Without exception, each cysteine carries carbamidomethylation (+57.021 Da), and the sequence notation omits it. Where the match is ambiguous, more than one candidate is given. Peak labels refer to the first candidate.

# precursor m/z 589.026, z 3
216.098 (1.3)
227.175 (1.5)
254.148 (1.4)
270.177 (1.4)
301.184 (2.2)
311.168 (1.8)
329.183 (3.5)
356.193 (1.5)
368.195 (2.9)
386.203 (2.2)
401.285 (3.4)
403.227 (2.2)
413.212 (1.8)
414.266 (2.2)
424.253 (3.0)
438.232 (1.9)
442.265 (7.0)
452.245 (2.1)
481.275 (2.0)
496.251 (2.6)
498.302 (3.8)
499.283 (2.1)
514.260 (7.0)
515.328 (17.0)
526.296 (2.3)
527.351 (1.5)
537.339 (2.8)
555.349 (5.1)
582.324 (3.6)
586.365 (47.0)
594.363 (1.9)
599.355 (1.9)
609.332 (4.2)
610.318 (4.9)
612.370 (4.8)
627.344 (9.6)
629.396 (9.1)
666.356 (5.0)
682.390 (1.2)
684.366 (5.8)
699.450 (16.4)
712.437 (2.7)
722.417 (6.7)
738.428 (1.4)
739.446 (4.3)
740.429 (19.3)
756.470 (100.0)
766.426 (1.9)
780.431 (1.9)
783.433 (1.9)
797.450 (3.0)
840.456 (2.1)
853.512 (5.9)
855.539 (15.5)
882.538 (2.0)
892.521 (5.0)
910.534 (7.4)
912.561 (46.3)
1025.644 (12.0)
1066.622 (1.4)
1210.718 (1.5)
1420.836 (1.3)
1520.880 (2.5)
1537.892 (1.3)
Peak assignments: 401.285 [y3 +LLR] | 515.328 [y4 +N] | 586.365 [y5 +A] | 699.450 [y6 +L] | 756.470 [y7 +G] | 855.539 [y8 +V] | 912.561 [y9 +G] | 1025.644 [y10 +L] | 1210.718 [y12 +GQ] | 227.175 [b2 +LI] | 442.265 [b5 +TGG] | 555.349 [b6 +L] | 612.370 [b7 +G] | 740.429 [b8 +Q] | 853.512 [b9 +L] | 910.534 [b10 +G] | 1066.622 [b12 +VG] | 498.302 [y4-NH3] | 739.446 [y7-NH3] | 1420.836 [y15-NH3] | 1520.880 [y16-H2O] | 424.253 [b5-H2O] | 537.339 [b6-H2O] | 594.363 [b7-H2O] | 722.417 [b8-H2O] | 892.521 [b10-H2O] | 527.351 [a6] | 712.437 [a8] | 882.538 [a10] | 216.098 [int. TGG] | 329.183 [int. ITGG] | 356.193 [int. GLGQ]
Proposed sequence: LITGGLGQLGVGLANLLR, very strong
PTMs: none
Calculated monoisotopic mass: 1764.0622 Da
Share of listed intensity explained: 79%
Bonds covered: 12 of 17
Source protein: L-threonine 3-dehydrogenase, mitochondrial (Tdh, Q8K3F7)
Position in protein: 59-76
Protein's organism: Mus musculus
Precursor neutral mass: 1764.056 Da
Residues the ladder does not order: T3-G5, L16-R18

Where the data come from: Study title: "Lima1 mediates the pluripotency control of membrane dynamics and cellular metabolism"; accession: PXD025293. Organism(s): Mus musculus. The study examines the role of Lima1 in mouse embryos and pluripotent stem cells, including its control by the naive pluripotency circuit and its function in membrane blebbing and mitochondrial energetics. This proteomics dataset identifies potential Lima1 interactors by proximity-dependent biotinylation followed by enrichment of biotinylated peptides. Sample details: treatment: proximity-dependent biotinylation of Lima1 interactors; extract: anti-biotin antibody enrichment of biotinylated peptides. The peptides result from digestion with trypsin. Note that the instrument was timsTOF Pro. The software merged each recognised isotope cluster into one peak at charge 1.